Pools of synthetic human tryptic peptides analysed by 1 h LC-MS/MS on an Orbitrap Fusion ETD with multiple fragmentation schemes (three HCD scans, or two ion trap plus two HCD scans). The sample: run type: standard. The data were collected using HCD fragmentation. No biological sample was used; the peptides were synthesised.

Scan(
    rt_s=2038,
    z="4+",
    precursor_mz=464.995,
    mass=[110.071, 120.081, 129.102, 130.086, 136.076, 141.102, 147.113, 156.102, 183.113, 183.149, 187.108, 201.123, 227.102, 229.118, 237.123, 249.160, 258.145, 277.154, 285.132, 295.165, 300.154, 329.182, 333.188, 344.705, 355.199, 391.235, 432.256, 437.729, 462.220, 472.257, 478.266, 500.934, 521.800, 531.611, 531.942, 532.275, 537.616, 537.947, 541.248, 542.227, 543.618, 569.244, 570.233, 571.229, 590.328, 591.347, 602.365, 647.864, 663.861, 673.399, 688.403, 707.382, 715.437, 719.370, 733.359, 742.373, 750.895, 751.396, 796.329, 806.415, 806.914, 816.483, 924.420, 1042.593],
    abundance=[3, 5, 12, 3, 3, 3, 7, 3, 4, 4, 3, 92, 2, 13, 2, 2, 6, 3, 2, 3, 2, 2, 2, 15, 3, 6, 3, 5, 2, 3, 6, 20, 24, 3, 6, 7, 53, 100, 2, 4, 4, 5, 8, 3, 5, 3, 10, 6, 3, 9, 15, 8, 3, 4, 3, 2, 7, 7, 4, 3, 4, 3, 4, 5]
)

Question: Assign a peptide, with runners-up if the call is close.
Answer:
1. DIQSSFHPEKPISPFK	99%

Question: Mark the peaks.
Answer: 201.123: a2; 521.800: y9(2+); 500.934: y13(3+); 688.403: y6; 344.705: y6(2+); 229.118: b2; 129.102: y1-18; 707.382: y12(2+); 751.396: y13(2+) isotope; 750.895: y13(2+); 147.113: y1; 478.266: y4; 258.145: int(EK); 391.235: y3; 590.328: y10(2+); 1042.593: y9; 120.081: F immonium; 806.914: y14-17(2+) isotope; 543.618: y14(3+); 806.415: y14-17(2+); 130.086: y1-17; 110.071: H immonium; 277.154: y2-17; 663.861: y11(2+); 591.347: y5; 355.199: int(PEK); 227.102: int(PE); 742.373: y13-17(2+); 329.182: a3

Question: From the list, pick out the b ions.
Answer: b2.

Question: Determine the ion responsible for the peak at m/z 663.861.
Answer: Ion: y11(2+). m/z: 663.861. Corresponds to the last 11 residues (FHPEKPISPFK), charge 2+.

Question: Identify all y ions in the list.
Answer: y1, y3, y4, y5, y6, y9, y10, y11, y12, y13 and y14.